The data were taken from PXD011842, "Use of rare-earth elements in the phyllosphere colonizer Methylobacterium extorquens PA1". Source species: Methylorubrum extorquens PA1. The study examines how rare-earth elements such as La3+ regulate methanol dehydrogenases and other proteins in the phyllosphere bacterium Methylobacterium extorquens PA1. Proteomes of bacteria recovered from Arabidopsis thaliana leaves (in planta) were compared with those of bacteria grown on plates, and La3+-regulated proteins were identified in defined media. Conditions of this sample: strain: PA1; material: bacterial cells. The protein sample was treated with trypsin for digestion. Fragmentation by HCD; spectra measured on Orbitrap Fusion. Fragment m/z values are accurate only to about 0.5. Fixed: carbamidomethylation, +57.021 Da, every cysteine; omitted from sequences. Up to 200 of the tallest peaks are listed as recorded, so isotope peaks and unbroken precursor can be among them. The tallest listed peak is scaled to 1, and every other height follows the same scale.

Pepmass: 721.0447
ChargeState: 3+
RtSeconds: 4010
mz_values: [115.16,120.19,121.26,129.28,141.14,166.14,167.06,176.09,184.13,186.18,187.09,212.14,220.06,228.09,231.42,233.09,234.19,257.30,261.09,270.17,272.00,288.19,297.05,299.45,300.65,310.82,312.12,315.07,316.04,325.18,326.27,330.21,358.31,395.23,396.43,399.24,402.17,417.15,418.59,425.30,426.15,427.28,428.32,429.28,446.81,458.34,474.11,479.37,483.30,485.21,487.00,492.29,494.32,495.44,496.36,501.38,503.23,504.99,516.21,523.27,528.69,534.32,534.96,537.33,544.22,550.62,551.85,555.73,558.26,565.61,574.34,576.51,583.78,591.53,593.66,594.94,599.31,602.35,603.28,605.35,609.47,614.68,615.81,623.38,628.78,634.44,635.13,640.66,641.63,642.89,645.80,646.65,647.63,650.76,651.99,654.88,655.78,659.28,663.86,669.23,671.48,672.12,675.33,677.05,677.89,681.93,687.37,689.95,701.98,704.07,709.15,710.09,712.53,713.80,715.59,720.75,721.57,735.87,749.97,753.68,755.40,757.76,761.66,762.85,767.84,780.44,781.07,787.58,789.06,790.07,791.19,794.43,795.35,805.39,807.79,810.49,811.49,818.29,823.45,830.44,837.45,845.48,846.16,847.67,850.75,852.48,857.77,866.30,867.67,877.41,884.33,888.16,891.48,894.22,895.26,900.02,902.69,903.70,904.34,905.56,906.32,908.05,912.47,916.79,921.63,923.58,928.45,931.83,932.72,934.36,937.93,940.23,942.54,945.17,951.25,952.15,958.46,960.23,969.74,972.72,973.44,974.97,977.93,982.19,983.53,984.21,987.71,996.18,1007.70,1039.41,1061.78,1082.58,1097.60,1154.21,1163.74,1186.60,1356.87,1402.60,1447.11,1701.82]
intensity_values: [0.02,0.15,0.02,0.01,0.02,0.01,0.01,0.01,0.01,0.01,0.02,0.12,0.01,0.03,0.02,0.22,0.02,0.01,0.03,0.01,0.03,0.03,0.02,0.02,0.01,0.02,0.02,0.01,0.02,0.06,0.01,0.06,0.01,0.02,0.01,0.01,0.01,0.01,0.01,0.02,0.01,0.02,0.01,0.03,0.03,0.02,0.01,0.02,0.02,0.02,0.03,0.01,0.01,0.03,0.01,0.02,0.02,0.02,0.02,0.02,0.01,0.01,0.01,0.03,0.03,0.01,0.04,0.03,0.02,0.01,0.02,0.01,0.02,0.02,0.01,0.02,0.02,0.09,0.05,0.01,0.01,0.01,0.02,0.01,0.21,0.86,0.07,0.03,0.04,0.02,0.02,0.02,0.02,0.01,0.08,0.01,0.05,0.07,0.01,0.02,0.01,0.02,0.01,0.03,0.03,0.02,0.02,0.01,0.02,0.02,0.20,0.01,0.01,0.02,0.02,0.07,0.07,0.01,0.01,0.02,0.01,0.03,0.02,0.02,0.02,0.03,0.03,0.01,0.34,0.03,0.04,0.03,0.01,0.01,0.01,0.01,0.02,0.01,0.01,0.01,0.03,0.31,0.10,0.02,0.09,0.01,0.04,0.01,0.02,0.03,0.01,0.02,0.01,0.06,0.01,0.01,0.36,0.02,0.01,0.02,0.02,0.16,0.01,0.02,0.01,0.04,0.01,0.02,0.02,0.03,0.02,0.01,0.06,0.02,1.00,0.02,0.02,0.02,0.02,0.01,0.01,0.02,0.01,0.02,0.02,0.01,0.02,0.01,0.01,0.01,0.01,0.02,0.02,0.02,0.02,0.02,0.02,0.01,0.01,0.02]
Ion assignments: y5+ (659.28), y8++ (495.44), y9++ (551.85), y11++ (651.99), y12++ (709.15), y13++ (789.06), y14++ (845.48), y15++ (902.69), y16++ (951.25), y16+++ (634.44), b2+ (261.09), b15-NH3++ (850.75), a2+ (233.09), y10++ or y15+++ (602.35), y16-NH3+++ or y16-H2O+++ (628.78), Imm-F (120.19)
Matches:
#1 FLPNLCNVTLQSDTLNRR	almost certain, 99%
Mass error: +0.6 ppm
Species: Methylorubrum extorquens
Neutral mass: 2160.112 Da
Residues whose order the peaks leave open: F1-L2, V8-T9, Q11-D13, T14-R18